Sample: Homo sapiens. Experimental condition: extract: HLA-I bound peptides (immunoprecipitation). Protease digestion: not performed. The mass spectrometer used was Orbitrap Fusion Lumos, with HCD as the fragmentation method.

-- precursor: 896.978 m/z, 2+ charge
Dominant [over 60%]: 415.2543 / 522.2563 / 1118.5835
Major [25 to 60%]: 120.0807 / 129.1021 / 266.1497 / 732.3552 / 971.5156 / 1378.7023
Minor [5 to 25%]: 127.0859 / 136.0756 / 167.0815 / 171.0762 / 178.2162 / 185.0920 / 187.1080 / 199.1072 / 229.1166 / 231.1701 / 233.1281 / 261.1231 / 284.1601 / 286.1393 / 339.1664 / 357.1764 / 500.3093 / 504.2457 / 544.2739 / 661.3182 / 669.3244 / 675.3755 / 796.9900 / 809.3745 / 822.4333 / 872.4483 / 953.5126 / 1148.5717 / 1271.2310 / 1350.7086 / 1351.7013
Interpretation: KGQLTTDQVFPYPSVL
Conf.: high
Modified residues: none; Chemical formula: C83H129N19O25; Calculated monoisotopic mass: 1791.9407 Da; Intensity explained: 63%; Backbone bonds with an ion: 5 of 15; Source protein: Very long-chain specific acyl-CoA dehydrogenase, mitochondrial (ACADVL, P49748); Residues: 79-94; Species: Homo sapiens; Order not fixed by the main ion series: K1-Q8, P11-Y12, P13-S14, V15-L16
Explained peaks: 1118.5835 b10, 415.2543 y4, 1378.7023 b12, 971.5156 b9, 266.1497 int. PSV-H2O, 120.0807 imm(F), 233.1281 int. PY-CO, 167.0815 int. PS-H2O, 185.0920 int. PS, 136.0756 imm(Y), 261.1231 int. PY, 1351.7013 a12+i, 872.4483 b8, 675.3755 y6, 231.1701 y2, 822.4333 y7, 1350.7086 a12, 284.1601 int. PSV, 187.1080 int. SV, 953.5126 b9-H2O, 544.2739 int. PYPSV